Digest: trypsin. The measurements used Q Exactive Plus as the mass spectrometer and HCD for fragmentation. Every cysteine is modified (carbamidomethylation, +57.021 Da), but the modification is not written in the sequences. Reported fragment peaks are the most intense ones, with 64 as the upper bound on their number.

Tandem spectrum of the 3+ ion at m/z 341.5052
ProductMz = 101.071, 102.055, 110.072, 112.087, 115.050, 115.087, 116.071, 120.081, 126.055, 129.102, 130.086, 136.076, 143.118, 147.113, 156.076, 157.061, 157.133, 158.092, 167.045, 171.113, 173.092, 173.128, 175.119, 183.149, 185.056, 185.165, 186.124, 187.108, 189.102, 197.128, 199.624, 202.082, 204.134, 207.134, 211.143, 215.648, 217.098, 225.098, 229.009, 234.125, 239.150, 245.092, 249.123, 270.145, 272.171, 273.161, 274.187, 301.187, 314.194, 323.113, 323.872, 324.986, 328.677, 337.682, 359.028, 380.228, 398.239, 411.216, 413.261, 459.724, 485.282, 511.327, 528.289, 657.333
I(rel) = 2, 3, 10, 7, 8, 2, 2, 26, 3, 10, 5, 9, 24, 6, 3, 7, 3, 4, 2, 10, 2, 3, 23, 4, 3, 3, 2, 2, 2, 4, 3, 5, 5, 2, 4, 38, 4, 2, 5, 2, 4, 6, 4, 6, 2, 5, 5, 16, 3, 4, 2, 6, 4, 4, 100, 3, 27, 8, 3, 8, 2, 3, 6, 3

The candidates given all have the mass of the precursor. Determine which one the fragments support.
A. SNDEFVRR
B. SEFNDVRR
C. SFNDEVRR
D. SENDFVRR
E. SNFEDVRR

E fits best.

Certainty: 0.99
Explained peaks: 102.055 immonium E; 112.087 immonium R-NH3; 120.081 immonium F; 158.092 y1-NH3; 175.119 y1; 185.056 b2-NH3; 202.082 b2; 207.134 y3-NH3++; 215.648 y3++; 273.161 y4++; 314.194 y2-NH3; 328.677 y5-H2O++; 337.682 y5++; 411.216 y6++; 413.261 y3-NH3; 459.724 y7-NH3++; 528.289 y4-NH3; 657.333 y5-NH3